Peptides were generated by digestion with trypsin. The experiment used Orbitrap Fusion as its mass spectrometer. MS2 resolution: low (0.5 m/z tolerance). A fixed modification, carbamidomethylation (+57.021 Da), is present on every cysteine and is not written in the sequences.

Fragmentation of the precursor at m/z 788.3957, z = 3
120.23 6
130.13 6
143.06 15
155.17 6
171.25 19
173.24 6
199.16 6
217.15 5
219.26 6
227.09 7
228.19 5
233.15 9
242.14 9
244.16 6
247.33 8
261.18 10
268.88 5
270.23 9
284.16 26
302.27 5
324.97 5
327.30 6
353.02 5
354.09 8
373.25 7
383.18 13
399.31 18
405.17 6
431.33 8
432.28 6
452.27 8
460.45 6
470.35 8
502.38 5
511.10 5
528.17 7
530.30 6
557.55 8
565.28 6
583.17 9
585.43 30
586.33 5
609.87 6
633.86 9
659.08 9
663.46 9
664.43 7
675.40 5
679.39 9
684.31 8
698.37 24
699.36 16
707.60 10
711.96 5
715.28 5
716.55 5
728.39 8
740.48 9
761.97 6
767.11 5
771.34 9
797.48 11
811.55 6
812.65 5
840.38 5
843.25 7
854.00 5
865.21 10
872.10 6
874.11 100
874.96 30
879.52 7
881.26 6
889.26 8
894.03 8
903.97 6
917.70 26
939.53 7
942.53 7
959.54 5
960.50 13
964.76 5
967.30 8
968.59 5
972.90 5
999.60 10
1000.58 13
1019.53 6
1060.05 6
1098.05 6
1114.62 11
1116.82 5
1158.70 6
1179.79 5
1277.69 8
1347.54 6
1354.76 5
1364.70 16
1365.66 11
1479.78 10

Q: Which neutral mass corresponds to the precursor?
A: 2362.165 Da, found by subtracting 1.00728 from the m/z and multiplying the difference by 3.

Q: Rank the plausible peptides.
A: GILFVSPGLDSYDGMIIGEHSR 99%

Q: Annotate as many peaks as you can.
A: y3 +HSR at 399.31 | y5 +GE at 585.43 | y6 +I at 698.37 | y7 +I at 811.55 | y8 +M at 942.53 | y10 +DG at 1114.62 | y11 +Y at 1277.69 | y13 +DS at 1479.78 | y13++ at 740.48 | y16++ +PGL at 874.11 | y16+++ at 583.17 | y17++ +S at 917.70 | y18++ +V at 967.30 | b2 +GI at 171.25 | b3 +L at 284.16 | b4 +F at 431.33 | y16-H2O++ at 865.21 | a5 at 502.38 | y9 or b10 at 999.60 | y12 or b13 at 1364.70 | imm F at 120.23 | y5 isotope at 586.33

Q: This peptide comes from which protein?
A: Elongation factor family protein (EMB2785, F4IPW5), residues 573 to 594; it is shared, with other genes numbering 2.

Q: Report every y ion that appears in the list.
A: y3, y5, y6, y7, y8, y10, y11, y13, y16, y17 and y18.

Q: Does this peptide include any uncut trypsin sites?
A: Zero.

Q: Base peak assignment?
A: The peak at m/z 874.11 is y16++: the last 16 residues (PGLDSYDGMIIGEHSR), charge 2+.